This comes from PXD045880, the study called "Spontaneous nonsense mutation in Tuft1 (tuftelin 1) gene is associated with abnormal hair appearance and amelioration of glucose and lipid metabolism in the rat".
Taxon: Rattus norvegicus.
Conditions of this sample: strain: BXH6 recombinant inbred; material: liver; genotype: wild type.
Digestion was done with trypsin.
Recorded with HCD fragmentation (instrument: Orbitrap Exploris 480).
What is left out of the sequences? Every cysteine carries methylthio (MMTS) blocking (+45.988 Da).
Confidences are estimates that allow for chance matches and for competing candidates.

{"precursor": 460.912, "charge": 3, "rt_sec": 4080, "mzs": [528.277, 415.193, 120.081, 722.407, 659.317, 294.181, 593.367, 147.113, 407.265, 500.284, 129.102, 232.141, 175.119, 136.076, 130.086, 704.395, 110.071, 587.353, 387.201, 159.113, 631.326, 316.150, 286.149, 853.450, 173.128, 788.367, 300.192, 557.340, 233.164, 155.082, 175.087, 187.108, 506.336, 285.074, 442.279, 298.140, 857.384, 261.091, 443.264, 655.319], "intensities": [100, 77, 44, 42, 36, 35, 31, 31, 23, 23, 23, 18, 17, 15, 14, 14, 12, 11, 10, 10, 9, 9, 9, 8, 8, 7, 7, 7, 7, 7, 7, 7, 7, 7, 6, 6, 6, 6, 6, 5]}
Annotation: y1 147.113, y2 294.181, y3 407.265, y4 506.336, y5 593.367, y6 722.407, y7 853.450, b2 286.149, b3 415.193, b4 528.277, b5 659.317, b6 788.367, y1-H2O 129.102, y1-NH3 130.086, y6-H2O 704.395, b7-H2O 857.384, a3 387.201, a4 500.284, a5 631.326, int. SV-CO 159.113, int. SV 187.108, int. ME 261.091, int. ESV-H2O 298.140, int. SVL 300.192, int. ESV 316.150, imm. F 120.081
Proposed peptide: REEIMESVLFK (firm)
Chemical formula: C61H101N15O19S | Theoretical neutral mass: 1379.7119 Da | Matched intensity: 82% | Bonds covered: 9 of 10 | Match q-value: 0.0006 | Neutral mass: 1379.714 Da